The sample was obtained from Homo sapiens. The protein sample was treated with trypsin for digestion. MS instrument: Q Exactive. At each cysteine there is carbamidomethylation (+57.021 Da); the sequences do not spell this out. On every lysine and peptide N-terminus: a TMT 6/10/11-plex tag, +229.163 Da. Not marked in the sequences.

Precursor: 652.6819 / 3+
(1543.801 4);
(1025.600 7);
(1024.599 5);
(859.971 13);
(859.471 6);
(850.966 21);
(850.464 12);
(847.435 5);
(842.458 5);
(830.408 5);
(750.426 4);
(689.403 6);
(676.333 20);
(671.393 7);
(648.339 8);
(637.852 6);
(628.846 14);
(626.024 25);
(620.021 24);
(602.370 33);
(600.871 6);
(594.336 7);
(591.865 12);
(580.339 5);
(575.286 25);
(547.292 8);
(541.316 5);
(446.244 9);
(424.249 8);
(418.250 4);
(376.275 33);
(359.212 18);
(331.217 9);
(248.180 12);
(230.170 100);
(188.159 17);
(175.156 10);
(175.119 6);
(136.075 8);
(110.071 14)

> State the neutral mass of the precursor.
Take the m/z, subtract 1.00728, multiply what remains by 3, and you get 1955.024 Da.

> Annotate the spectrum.
m/z 376.275: y1
m/z 602.370: y3
m/z 359.212: b1
m/z 446.244: b2
m/z 575.286: b3
m/z 676.333: b4
m/z 830.408: b6
m/z 594.336: b7^2
m/z 671.393: y4-H3PO4
m/z 591.865: y7-H3PO4^2
m/z 750.426: y10-H3PO4^2
m/z 628.846: b8-H3PO4^2
m/z 331.217: a1
m/z 418.250: a2
m/z 547.292: a3
m/z 648.339: a4
m/z 620.021: prec-H3PO4^3
m/z 230.170: intact tag

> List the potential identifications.
ESETPGKS(ph)PEK, probability 0.99